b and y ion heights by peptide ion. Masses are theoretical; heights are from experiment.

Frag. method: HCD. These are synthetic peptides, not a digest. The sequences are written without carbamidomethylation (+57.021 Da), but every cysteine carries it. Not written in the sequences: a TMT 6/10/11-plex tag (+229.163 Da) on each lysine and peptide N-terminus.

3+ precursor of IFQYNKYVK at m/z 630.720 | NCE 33
	MZ 774.4529 INT 100 (y8^2+)
	MZ 343.2543 INT 81 (b1)
	MZ 376.2757 INT 54 (y1)
	MZ 626.8763 INT 44 (b6^2+)
	MZ 636.8895 INT 41 (y6^2+)
	MZ 555.3578 INT 30 (y5^2+)
	MZ 638.4075 INT 29 (y3)
	MZ 700.9188 INT 29 (y7^2+)
	MZ 475.3441 INT 25 (y2)
	MZ 708.4080 INT 25 (b7^2+)
	MZ 757.9422 INT 24 (b8^2+)
	MZ 490.3227 INT 22 (b2)
	MZ 618.3813 INT 21 (b3)
	MZ 498.3363 INT 20 (y4^2+)
	MZ 781.4446 INT 9 (b4)
	MZ 895.4875 INT 4 (b5)

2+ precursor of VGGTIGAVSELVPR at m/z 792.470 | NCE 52
	MZ 175.1190 INT 100 (y1)
	MZ 272.1717 INT 92 (y2)
	MZ 544.3292 INT 83 (b4)
	MZ 714.4348 INT 72 (b6)
	MZ 329.2386 INT 44 (b1)
	MZ 785.4719 INT 39 (b7)
	MZ 443.2816 INT 31 (b3)
	MZ 386.2601 INT 27 (b2)
	MZ 657.4133 INT 20 (b5)
	MZ 484.3242 INT 17 (y4)
	MZ 371.2401 INT 10 (y3)
	MZ 884.5403 INT 9 (b8)
	MZ 613.3668 INT 4 (y5)
	MZ 971.5723 INT 4 (b9)
	MZ 700.3988 INT 3 (y6)
	MZ 1100.6149 INT 1 (b10)

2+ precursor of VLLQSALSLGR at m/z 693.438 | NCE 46
	MZ 329.2386 INT 100 (b1)
	MZ 442.3227 INT 76 (b2)
	MZ 175.1190 INT 56 (y1)
	MZ 555.4067 INT 49 (b3)
	MZ 683.4653 INT 29 (b4)
	MZ 770.4974 INT 24 (b5)
	MZ 232.1404 INT 16 (y2)
	MZ 841.5345 INT 16 (b6)
	MZ 432.2565 INT 15 (y4)
	MZ 1057.6365 INT 15 (y10)
	MZ 703.4097 INT 13 (y7)
	MZ 345.2245 INT 12 (y3)
	MZ 944.5524 INT 12 (y9)
	MZ 616.3777 INT 10 (y6)
	MZ 831.4683 INT 10 (y8)
	MZ 545.3406 INT 8 (y5)
	MZ 954.6185 INT 4 (b7)
	MZ 1041.6505 INT 2 (b8)

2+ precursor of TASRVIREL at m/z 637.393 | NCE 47
	MZ 402.2550 INT 100 (b2)
	MZ 323.1977 INT 90 (b4^2+)
	MZ 417.2456 INT 81 (y3)
	MZ 507.3245 INT 81 (b7^2+)
	MZ 331.2179 INT 77 (b1)
	MZ 489.2870 INT 68 (b3)
	MZ 857.5406 INT 61 (b6)
	MZ 530.3297 INT 39 (y4)
	MZ 571.8458 INT 39 (b8^2+)
	MZ 132.1019 INT 32 (y1)
	MZ 429.2740 INT 32 (b6^2+)
	MZ 372.7319 INT 26 (b5^2+)